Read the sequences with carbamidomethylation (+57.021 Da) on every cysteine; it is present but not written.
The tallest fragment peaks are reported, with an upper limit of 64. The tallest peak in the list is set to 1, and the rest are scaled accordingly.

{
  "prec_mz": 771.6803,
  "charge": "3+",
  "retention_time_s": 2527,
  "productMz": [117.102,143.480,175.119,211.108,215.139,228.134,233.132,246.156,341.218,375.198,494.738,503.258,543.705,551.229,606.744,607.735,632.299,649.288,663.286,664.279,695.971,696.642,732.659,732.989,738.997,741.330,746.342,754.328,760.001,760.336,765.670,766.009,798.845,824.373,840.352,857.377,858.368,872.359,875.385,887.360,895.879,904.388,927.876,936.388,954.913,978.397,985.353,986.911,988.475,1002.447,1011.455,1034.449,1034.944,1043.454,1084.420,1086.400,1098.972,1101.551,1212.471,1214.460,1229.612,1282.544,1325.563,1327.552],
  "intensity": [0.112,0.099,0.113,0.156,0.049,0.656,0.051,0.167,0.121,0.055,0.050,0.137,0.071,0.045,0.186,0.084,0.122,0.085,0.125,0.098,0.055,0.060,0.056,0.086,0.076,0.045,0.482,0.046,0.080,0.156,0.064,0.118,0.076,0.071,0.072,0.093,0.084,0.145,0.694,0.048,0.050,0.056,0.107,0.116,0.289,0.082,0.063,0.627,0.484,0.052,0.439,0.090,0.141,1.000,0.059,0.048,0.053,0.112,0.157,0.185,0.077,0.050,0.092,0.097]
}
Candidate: VQLTQM[+15.9949]DDDQLLENEQEAR plus a sodium ion in place of a proton (+21.982 Da), site not determined (fairly high)
Protein: Condensin complex subunit 1 (dpy-28, Q9U2M1)
Protein positions: 653-671
Neutral mass: 2312.019 Da
Peak identities: y1 = 175.119 | y2 = 246.156 | y3 = 375.198 | y4 = 503.258 | y5 = 632.299 | y6 = 746.342 | y7 = 875.385 | y8 = 988.475 | y8++ = 494.738 | y9 = 1101.551 | y10 = 1229.612 | y12++ = 741.330 | y13++ = 798.845 | y14++ = 872.359 | y15++ = 936.388 | y16++ = 986.911 | y17++ = 1043.454 | y17+++ = 695.971 | b2 = 228.134 | b3 = 341.218 | b9 = 1084.420 | b10 = 1212.471 | b11 = 1325.563 | y7-H2O = 857.377 | y15-CH4SO++ = 904.388 | y15-NH3++ = 927.876 | y16-CH4SO++ = 954.913 | y16-NH3++ = 978.397 | y17-CH4SO++ = 1011.455 | y17-H2O++ = 1034.449 | y17-NH3++ = 1034.944 | y18-NH3++ = 1098.972 | b2-NH3 = 211.108 | p-H2O+++ = 765.670 | p-NH3+++ = 766.009 | LT internal = 215.139

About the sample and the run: Material from Caenorhabditis elegans was analysed. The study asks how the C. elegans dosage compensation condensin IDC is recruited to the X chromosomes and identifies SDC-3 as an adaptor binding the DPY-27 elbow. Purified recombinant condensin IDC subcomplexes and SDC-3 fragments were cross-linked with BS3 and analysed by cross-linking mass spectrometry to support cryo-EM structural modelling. Sample conditions: treatment: BS3 cross-linking; dose: 0.5 mM BS3; extract: in-gel trypsin digest of cross-linked bands. Protein digestion was performed with trypsin. The mass spectrometer used for acquisition was Orbitrap Ascend.